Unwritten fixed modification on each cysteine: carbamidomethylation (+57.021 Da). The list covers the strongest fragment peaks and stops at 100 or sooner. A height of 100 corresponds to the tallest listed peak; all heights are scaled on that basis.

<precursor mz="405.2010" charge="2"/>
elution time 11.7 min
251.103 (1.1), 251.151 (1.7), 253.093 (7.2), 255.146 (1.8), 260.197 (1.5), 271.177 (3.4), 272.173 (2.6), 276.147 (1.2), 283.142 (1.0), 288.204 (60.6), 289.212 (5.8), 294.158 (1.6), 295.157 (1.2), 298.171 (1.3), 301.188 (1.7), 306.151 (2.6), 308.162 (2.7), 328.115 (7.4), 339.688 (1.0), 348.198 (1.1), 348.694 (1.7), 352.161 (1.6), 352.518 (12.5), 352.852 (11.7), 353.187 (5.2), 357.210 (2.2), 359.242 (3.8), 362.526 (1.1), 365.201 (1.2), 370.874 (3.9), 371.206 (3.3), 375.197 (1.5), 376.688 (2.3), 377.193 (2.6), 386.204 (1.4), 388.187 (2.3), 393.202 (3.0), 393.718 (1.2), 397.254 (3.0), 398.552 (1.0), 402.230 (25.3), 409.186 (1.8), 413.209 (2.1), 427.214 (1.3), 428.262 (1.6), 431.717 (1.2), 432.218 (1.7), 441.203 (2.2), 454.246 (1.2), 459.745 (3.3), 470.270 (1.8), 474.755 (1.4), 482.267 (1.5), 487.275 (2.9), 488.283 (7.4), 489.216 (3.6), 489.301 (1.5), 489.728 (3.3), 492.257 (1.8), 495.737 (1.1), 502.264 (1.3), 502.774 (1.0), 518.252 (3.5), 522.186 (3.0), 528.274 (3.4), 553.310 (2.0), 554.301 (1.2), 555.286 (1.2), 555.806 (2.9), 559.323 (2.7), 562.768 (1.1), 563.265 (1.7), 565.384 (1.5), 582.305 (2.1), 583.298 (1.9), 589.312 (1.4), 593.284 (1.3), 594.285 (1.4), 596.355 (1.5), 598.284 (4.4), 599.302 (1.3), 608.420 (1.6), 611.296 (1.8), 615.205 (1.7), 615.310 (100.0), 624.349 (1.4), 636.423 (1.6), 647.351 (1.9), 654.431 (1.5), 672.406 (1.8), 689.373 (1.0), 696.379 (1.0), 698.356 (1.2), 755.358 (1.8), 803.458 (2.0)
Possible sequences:
#1 GHPDDLR [moderate]
Precursor neutral mass: 808.387 Da
Peak annotations: 615.310: y5 | 288.204: y2 | 328.115: int(PDD) | 598.284: y5-NH3 | 518.252: y4 | 271.177: y2-NH3 | 522.186: b5 | 308.162: y5++ | 376.688: y6++ | 386.204: y3-NH3

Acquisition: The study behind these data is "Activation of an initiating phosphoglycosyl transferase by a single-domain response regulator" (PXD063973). The biological source of the sample is Myxococcus xanthus DK 1622. Proteolysis was carried out with trypsin. Instrument: Orbitrap Exploris 480 (fragmentation by HCD).